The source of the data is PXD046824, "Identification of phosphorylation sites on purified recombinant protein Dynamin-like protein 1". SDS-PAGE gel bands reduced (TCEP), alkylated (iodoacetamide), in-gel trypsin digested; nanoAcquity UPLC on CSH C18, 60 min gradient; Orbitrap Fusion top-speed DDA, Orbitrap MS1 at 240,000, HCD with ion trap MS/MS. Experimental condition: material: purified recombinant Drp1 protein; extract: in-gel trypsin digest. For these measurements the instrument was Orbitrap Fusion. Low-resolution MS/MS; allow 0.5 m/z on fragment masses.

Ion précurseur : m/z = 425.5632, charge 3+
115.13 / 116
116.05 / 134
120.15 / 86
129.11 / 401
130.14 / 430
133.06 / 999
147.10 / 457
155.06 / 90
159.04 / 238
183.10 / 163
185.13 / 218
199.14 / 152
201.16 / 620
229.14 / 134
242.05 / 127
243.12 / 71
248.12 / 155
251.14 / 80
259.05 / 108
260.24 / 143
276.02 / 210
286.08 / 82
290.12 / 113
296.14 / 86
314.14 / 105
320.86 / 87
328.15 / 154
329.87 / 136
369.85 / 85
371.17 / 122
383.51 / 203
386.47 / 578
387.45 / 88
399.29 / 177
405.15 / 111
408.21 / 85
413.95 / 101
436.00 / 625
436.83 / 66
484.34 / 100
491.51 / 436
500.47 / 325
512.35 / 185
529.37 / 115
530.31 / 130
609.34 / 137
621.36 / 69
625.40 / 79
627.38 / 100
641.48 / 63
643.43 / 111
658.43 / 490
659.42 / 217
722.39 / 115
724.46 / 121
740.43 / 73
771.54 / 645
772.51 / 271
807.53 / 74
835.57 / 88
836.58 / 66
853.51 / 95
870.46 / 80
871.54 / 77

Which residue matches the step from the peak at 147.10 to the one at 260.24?
The step is 113.14; leucine or isoleucine (L/I) has residue mass 113.08 and matches it.

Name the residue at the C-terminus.
Lysine, written K.

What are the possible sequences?
DC(cam)EVIERLIK (99%)

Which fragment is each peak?
y1-H2O (129.11); y1 (147.10); a2 (248.12); y2 (260.24); b2 (276.02); y5++ (329.87); y6++ (386.47); b3 (405.15); y7++ (436.00); y8++ (500.47); y4-NH3 (512.35); y4 (529.37); y5-NH3 (641.48); y5 (658.43); y5 13C (659.42); y6 (771.54); y6 13C (772.51); y7-NH3 (853.51)